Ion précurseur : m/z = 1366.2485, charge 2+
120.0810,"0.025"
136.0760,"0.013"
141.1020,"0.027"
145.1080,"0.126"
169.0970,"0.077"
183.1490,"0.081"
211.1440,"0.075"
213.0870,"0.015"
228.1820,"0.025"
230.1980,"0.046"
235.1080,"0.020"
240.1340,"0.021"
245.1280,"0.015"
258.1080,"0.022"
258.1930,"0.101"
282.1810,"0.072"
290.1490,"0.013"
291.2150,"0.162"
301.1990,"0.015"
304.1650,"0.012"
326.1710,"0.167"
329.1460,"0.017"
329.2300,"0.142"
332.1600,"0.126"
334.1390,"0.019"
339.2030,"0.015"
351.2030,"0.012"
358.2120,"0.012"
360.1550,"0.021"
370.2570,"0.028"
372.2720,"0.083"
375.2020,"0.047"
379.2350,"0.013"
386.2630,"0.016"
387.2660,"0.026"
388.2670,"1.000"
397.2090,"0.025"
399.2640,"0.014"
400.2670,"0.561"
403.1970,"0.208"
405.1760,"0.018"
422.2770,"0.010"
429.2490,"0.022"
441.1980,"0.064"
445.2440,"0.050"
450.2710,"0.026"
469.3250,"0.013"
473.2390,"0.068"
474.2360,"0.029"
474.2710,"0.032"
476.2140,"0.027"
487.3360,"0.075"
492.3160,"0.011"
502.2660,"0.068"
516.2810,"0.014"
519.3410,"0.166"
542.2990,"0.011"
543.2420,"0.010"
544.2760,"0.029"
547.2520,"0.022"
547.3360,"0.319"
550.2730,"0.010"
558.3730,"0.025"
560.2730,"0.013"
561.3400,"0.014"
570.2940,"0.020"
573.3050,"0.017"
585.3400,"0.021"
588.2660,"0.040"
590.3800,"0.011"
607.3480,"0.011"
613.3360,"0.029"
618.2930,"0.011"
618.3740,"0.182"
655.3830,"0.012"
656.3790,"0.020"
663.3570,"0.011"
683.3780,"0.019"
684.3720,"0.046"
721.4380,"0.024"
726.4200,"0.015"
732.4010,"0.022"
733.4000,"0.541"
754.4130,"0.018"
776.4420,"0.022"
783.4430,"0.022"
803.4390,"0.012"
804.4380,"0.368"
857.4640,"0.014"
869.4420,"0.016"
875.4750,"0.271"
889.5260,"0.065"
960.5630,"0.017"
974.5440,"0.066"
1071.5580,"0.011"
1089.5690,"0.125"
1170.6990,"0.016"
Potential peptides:
1. [iTRAQ4plex]-IAAFADAAVDPIDFPLAPAYAVPK[iTRAQ4plex] - confident
Theoretical neutral mass: 2730.4876 Da
Error: -1.9 ppm
Backbone bonds with an ion: 18 of 23
Protein's organism: Mus musculus
Measured neutral mass: 2730.482 Da
Peak labels: 291.2150: y1, 388.2670: y2, 487.3360: y3, 558.3730: y4, 721.4380: y5, 889.5260: y7, 960.5630: y8, 1170.6990: y10, 258.1930: b1, 329.2300: b2, 400.2670: b3, 547.3360: b4, 618.3740: b5, 733.4000: b6, 804.4380: b7, 875.4750: b8, 974.5440: b9, 1089.5690: b10, 370.2570: y2-H2O, 469.3250: y3-H2O, 857.4640: b8-H2O, 1071.5580: b10-H2O, 230.1980: a1, 372.2720: a3, 519.3410: a4, 590.3800: a5, 776.4420: a7, 141.1020: internal AP-CO, 169.0970: internal AP, 183.1490: internal PI-CO, 211.1440: internal PI, 213.0870: internal DP, 235.1080: internal AY, 240.1340: internal APA, 245.1280: internal FP, 258.1080: internal ADA, 282.1810: internal PLA, 290.1490: internal AAF, 326.1710: internal DPI, 329.1460: internal ADAA, 332.1600: internal PAY, 334.1390: internal FAD, 358.2120: internal FPL, 360.1550: internal DFP, 379.2350: internal PLAP, 403.1970: internal APAY, 405.1760: internal AFAD, 429.2490: internal FPLA, 441.1980: internal DPID, 450.2710: internal PLAPA, 473.2390: internal PIDF, 502.2660: internal PAYAV, 570.2940: internal PIDFP, 613.3360: internal PLAPAY, 683.3780: internal PIDFPL, 120.0810: imm(F), 136.0760: imm(Y), 145.1080: tag ion

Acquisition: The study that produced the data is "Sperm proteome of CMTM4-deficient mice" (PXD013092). Sample species: Mus musculus. The protease here was trypsin. Measurements were performed with Q Exactive as the instrument.